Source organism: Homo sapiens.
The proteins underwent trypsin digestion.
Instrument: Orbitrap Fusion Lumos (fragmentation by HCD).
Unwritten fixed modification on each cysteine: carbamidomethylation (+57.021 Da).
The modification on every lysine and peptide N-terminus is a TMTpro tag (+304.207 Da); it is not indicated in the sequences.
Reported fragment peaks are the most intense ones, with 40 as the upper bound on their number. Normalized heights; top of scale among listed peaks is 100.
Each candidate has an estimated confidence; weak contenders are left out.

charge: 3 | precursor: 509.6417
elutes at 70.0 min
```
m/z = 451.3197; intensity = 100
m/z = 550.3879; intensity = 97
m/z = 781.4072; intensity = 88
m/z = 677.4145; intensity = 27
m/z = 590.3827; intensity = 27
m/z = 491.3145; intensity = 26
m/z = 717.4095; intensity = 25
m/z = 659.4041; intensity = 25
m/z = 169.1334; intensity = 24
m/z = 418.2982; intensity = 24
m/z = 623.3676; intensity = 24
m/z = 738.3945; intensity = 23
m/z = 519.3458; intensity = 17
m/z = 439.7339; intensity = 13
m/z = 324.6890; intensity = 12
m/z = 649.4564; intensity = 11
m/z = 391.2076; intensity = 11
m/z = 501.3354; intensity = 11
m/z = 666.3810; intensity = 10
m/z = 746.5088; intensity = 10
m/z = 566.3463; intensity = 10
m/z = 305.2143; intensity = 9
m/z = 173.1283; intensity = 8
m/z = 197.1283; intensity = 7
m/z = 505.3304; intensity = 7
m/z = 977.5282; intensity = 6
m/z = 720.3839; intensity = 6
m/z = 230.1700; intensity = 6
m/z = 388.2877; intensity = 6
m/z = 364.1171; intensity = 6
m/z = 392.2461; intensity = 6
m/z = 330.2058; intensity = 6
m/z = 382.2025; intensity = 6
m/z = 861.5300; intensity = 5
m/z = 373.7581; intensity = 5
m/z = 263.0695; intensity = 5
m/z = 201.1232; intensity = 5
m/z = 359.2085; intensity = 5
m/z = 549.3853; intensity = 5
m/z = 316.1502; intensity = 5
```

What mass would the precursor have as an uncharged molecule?
In daltons, 1525.903, from (m/z − 1.00728) × 3.

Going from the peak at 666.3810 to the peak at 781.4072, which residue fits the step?
The gap comes to 115.0262. The residue that fits is aspartate (D), residue mass 115.0269.

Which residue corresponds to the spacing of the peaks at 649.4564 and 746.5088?
gap=97.0524; residue=proline (P); residue mass=97.0528

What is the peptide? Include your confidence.
LTM[+15.9949]DPVVK
Confidence: 99%

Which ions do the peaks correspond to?
y1 451.3197
y2 550.3879
y3 649.4564
y4 746.5088
y4^2 373.7581
y5 861.5300
b1 418.2982
b2 519.3458
b3 666.3810
b4 781.4072
b6 977.5282
b2-H2O 501.3354
b4-CH4SO 717.4095
internal PV-CO 169.1334
internal PV 197.1283
internal M[+15.9949]D 263.0695
internal TM[+15.9949]D 364.1171
intact tag 305.2143

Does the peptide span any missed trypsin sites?
Missed sites: 0.

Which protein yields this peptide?
Heat shock 70 kDa protein 4 (HSPA4, P34932), residues 757 to 764.